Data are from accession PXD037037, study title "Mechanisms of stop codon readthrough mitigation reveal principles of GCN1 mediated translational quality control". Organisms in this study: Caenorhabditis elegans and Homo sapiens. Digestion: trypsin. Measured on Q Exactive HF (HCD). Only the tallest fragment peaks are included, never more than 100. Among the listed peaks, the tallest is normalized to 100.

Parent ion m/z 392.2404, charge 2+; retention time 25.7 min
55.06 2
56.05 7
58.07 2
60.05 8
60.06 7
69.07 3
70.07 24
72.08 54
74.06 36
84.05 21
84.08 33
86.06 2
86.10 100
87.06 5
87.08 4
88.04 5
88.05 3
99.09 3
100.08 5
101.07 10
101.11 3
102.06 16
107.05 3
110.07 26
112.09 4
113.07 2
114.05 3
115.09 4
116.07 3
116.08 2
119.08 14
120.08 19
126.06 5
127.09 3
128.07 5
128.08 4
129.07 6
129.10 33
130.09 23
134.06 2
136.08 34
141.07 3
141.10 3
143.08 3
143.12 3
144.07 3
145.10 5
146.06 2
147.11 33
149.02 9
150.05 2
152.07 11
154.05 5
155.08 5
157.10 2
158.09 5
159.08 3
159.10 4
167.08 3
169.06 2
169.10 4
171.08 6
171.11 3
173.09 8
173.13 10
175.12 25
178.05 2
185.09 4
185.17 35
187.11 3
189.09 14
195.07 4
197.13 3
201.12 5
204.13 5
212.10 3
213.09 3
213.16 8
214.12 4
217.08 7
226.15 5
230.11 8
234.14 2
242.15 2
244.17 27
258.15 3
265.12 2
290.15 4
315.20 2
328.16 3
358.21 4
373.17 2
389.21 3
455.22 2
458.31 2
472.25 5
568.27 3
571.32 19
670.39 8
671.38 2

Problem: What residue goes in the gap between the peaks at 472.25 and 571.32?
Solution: With a residue mass of 99.07, valine (V) matches the gap of 99.07.

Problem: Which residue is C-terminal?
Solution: Residue: lysine (K).

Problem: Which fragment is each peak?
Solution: 147.11 -> y1 +K, 244.17 -> y2 +P, 358.21 -> y3 +N, 472.25 -> y4 +N, 571.32 -> y5 +V, 670.39 -> y6 +V, 213.16 -> b2 +IV, 129.10 -> y1-H2O, 130.09 -> y1-NH3, 226.15 -> y2-H2O, 455.22 -> y4-NH3, 185.17 -> a2, 70.07 -> imm(P), 72.08 -> imm(V), 84.08 -> imm(K-NH3), 86.10 -> imm(L/I), 87.06 -> imm(N), 101.11 -> imm(K)

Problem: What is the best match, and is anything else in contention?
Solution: IVVNNPK
Confidence: almost certain

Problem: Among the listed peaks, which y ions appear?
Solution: y1, y2, y3, y4, y5 and y6.

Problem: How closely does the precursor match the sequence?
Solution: A theoretical m/z of 392.2398 puts the error at +1.5 ppm.